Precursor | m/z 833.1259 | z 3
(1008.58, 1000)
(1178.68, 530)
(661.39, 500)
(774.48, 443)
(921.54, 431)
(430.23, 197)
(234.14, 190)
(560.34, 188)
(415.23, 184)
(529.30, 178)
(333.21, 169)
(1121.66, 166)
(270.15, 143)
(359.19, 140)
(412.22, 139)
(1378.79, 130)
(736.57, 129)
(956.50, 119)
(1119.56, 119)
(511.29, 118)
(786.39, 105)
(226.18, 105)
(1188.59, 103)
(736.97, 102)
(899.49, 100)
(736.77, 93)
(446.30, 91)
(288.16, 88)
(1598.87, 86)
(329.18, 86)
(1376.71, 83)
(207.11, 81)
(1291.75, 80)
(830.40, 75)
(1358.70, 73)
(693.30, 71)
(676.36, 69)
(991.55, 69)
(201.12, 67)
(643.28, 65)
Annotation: 201.12 internal SL, 234.14 y2, 270.15 b3-H2O, 288.16 b3, 329.18 internal LTN, 333.21 y3, 359.19 b4, 412.22 b5-H2O, 430.23 b5, 446.30 y4, 511.29 b6-H2O, 529.30 b6, 560.34 y5, 661.39 y6, 774.48 y7, 786.39 b8, 899.49 b9, 921.54 y8, 956.50 b10, 991.55 y9-NH3, 1008.58 y9, 1119.56 b11, 1121.66 y10, 1178.68 y11, 1188.59 b12-H2O, 1358.70 b14-H2O, 1376.71 b14, 1378.79 y13, 1598.87 y15
ID: SSLAAVQELGYSLGISFLTNIVSK, 0.99
Modifications: none
Error: +3.3 ppm
Source protein: Zinc finger and BTB domain-containing protein 21 (ZBTB21, Q9ULJ3)
Order taken from the database: S1-L3, Q7-E8, S12-L13, S23-K24

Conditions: Source species: Homo sapiens. Conditions of this sample: strain: U2OS; treatment: hydroxyurea; time: 2 h; extract: His10-SUMO-2 conjugate purification (denaturing). Cleavage enzyme: trypsin. Fragmentation used: HCD.